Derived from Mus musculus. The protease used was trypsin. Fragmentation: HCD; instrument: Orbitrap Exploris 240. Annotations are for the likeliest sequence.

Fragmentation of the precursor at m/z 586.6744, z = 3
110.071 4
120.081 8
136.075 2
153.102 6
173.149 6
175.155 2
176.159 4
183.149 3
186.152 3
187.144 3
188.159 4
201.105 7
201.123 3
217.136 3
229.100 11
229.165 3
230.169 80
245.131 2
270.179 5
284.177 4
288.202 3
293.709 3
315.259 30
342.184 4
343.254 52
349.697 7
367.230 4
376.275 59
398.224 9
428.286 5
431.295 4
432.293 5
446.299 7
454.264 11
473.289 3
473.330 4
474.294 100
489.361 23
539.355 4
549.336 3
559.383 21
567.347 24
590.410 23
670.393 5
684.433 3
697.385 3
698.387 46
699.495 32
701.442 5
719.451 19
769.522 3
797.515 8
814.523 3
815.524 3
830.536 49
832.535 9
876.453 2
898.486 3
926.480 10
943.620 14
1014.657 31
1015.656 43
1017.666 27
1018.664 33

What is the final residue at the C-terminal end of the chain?
Lysine (K).

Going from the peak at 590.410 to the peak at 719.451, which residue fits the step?
A difference of 129.041 is observed; it matches glutamate (E), residue mass 129.043.

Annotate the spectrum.
110.071 [immonium H], 230.169 [cleaved tag], 284.177 [b3++], 342.184 [LMP internal], 349.697 [b4++], 367.230 [b1], 376.275 [y1], 398.224 [b5++], 454.264 [b2], 473.289 [y6-H2O++], 489.361 [y2], 539.355 [a3], 549.336 [b3-H2O], 567.347 [b3], 590.410 [y3], 670.393 [a4], 698.387 [b4], 701.442 [y4-H2O], 719.451 [y4], 814.523 [y5-H2O], 832.535 [y5], 898.486 [a6], 926.480 [b6]

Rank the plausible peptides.
[+229.1629]-HSLMPMLETLK[+229.1629], confident, 99%

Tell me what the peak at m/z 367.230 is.
m/z 367.230 is due to b1, that is, the first residue (H), charge 1+.